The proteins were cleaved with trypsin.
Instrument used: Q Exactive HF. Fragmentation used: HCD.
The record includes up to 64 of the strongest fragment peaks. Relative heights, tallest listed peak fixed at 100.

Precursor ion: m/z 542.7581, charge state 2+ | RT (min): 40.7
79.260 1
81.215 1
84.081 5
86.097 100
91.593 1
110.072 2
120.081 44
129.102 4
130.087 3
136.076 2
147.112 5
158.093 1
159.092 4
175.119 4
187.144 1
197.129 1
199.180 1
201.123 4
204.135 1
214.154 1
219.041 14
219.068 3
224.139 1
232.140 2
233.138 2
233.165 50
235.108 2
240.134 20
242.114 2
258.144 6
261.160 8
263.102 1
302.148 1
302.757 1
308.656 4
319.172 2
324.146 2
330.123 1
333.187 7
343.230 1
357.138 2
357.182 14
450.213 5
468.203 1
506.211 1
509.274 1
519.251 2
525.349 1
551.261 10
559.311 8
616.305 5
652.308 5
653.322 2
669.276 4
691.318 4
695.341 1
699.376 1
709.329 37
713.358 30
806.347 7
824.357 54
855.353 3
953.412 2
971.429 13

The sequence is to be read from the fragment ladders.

The precursor appears at m/z 542.7581 with charge 2+; its neutral mass is 1083.502 Da.

y-ion ladder, read starting at the C-terminus, from H2O plus a proton (19.018):
y1 175.119: +156.101 = R
y2 232.140: +57.021 = G
y3 319.172: +87.032 = S
y4 450.213: +131.041 = M
y5 551.261: +101.048 = T
y6 652.308: +101.047 = T
y7 709.329: +57.021 = G
y8 824.357: +115.028 = a mass that would fit D
y9 971.429: +147.072 = F
From the last y ion up to MH+: 113.08 = L/I

That gives LF[115.028]GTTMSGR; these steps do not settle the rest. I and L are not distinguished.

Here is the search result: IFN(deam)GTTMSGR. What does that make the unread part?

115.028: N(deam), 115.027 by calculation
The whole peptide comes to 1083.502 Da, against 1083.502 measured.

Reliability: 0.99
Matched peaks: 86.10 immonium L/I, 120.08 immonium F, 158.09 y1-17, 175.12 y1, 232.14 y2, 233.17 a2, 235.11 int. FN(deam)-28, 261.16 b2, 263.10 int. FN(deam), 302.15 y3-17, 319.17 y3, 450.21 y4, 551.26 y5, 652.31 y6, 691.32 y7-18, 709.33 y7, 806.35 y8-18, 824.36 y8, 953.41 y9-18, 971.43 y9